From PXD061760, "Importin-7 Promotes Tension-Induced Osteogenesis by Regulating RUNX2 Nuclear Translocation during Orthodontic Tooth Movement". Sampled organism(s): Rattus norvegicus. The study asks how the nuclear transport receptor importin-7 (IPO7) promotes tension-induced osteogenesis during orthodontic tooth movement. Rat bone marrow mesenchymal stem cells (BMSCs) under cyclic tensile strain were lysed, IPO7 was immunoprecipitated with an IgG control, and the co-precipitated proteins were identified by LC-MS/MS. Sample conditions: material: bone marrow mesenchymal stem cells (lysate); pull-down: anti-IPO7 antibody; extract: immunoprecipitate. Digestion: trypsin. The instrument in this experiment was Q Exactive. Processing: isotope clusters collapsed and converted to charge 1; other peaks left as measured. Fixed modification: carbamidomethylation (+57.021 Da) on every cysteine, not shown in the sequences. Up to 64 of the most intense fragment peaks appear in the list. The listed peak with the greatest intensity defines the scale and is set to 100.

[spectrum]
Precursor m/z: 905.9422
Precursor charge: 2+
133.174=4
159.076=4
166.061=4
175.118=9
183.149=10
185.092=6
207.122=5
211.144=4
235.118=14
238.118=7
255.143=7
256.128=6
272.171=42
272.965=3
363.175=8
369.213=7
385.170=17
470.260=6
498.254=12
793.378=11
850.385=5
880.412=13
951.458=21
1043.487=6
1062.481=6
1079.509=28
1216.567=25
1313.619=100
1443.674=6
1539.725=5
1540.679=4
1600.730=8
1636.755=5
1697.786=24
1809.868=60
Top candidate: LPSAEPHQASFSSAEPR
How sure: almost certain, 99%
Elemental formula: C78H119N23O27
Explained intensity: 81%
Cleavages seen: 11 of 16
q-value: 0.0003
Precursor neutral mass: 1809.870 Da
Order taken from the database: S3-A4, F11-E15
What each peak is: int(SA) (159.076), y_1 (175.118), a_2 (183.149), int(PS) (185.092), int(PH-CO) (207.122), b_2 (211.144), int(PH) (235.118), int(PSA-H2O) (238.118), y_2-NH3 (255.143), int(PSA) (256.128), y_2 (272.171), int(PHQ) (363.175), b_4 (369.213), int(PSAE) (385.170), a_5 (470.260), b_5 (498.254), y_7 (793.378), y_8 (880.412), y_9 (951.458), y_10-NH3 (1062.481), y_10 (1079.509), y_11 (1216.567), y_12 (1313.619), y_15 (1600.730), b_16 (1636.755), y_16 (1697.786)